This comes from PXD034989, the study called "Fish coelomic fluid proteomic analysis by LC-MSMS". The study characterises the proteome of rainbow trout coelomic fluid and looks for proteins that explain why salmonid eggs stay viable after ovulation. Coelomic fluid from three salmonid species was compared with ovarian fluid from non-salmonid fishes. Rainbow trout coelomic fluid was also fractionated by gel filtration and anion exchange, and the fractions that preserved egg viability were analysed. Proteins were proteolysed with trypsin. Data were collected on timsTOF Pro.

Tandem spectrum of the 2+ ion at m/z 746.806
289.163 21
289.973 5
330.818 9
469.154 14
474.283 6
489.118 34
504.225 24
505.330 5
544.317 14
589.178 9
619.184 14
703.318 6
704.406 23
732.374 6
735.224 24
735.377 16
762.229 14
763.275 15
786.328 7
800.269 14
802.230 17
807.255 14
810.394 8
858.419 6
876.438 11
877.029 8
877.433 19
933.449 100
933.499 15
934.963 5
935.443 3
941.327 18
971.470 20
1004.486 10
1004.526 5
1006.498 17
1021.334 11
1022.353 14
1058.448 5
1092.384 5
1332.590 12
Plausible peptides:
1. [Gln->pyro-Glu]-QGC[Carbamidomethyl]C[Carbamidomethyl]AGGSGMAALGGR: 90%
Modified residues: cyclisation to pyroglutamate on the N-terminus, carbamidomethylation on C3 and carbamidomethylation on C4
Molecular formula: C56H93N21O21S3
Intensity explained: 34%
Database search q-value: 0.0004
Fragment annotation:
289.163 21 y3
289.973 5 none
330.818 9 none
469.154 14 none
474.283 6 none
489.118 34 b4
504.225 24 none
505.330 5 none
544.317 14 y6
589.178 9 none
619.184 14 none
703.318 6 none
704.406 23 none
732.374 6 y8
735.224 24 none
735.377 16 none
762.229 14 none
763.275 15 none
786.328 7 none
800.269 14 none
802.230 17 none
807.255 14 none
810.394 8 none
858.419 6 y10-H2O
876.438 11 y10
877.029 8 none
877.433 19 none
933.449 100 y11
933.499 15 none
934.963 5 none
935.443 3 none
941.327 18 none
971.470 20 none
1004.486 10 y12
1004.526 5 none
1006.498 17 none
1021.334 11 none
1022.353 14 none
1058.448 5 none
1092.384 5 none
1332.590 12 none